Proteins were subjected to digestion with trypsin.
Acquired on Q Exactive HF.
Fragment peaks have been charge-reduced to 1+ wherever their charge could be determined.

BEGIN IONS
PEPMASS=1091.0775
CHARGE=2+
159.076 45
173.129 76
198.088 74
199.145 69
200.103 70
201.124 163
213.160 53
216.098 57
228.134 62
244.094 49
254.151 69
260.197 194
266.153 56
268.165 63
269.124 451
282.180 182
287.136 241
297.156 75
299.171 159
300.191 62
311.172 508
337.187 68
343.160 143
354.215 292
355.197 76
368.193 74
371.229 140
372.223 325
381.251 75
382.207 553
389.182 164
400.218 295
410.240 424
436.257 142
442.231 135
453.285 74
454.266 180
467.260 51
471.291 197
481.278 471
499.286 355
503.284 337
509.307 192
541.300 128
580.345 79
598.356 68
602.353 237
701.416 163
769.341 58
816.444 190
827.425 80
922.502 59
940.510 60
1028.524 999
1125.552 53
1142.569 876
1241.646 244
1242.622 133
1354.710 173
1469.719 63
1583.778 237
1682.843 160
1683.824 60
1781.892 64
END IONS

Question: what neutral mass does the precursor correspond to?
2180.140 Da, where the mass equals 2 times (m/z − 1.00728).

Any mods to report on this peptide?
No modifications to list.

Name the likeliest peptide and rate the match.
AGASIVVNDLVNPDDVVNEIK
Confidence: 99%

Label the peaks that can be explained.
[(1028.52, "y9+"), (1142.57, "y10+"), (382.21, "b5-H2O+"), (311.17, "int. VNP"), (481.28, "b6-H2O+"), (269.12, "b4-H2O+"), (499.29, "b6+"), (503.28, "y4+"), (372.22, "a5+"), (400.22, "b5+"), (1241.65, "y11+"), (287.14, "b4+"), (602.35, "y5+"), (1583.78, "y14+"), (471.29, "a6+"), (260.20, "y2+"), (816.44, "y7+"), (282.18, "int. SIV-H2O"), (1354.71, "y12+"), (701.42, "y6+"), (201.12, "int. SI"), (1682.84, "y15+"), (343.16, "int. NDL"), (371.23, "y3-H2O+"), (442.23, "int. VNDL"), (827.43, "b9+"), (580.35, "b7-H2O+"), (173.13, "int. SI-CO"), (198.09, "int. GAS-H2O"), (200.10, "b3+"), (199.15, "int. VV"), (598.36, "b7+"), (300.19, "int. SIV"), (940.51, "b10+"), (922.50, "b10-H2O+"), (216.10, "int. GAS"), (1125.55, "y10-NH3+"), (213.16, "int. IV"), (244.09, "int. NE"), (159.08, "int. AS")]